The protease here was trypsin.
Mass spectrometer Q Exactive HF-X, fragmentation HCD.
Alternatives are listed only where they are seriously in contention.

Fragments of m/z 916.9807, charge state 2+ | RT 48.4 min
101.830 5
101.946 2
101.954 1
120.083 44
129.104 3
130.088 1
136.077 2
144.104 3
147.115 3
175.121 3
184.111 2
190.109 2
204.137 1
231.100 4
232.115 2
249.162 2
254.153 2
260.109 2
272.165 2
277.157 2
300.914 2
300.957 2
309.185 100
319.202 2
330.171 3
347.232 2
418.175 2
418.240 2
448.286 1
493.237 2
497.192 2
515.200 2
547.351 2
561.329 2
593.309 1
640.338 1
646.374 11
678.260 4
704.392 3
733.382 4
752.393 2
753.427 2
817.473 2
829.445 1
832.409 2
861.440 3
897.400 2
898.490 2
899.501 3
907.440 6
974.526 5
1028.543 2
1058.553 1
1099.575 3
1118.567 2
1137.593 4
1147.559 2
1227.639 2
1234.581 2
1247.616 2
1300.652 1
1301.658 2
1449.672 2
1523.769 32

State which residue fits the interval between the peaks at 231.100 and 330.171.
A gap of 99.071 fits valine (V), residue mass 99.068.

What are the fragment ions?
y1+ at 147.115; y2+ at 204.137; y5+ at 593.309; y7+ at 829.445; y9+ at 1028.543; y10+ at 1099.575; y11+ at 1227.639; y13++ at 752.393; b2+ at 231.100; b3+ at 330.171; b4+ at 493.237; y1-H2O+ at 129.104; y1-NH3+ at 130.088; F immonium at 120.083; Y immonium at 136.077

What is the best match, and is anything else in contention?
TEVYLQAAQHVFNQGK
Probability correct: 0.99
Close rivals: nothing close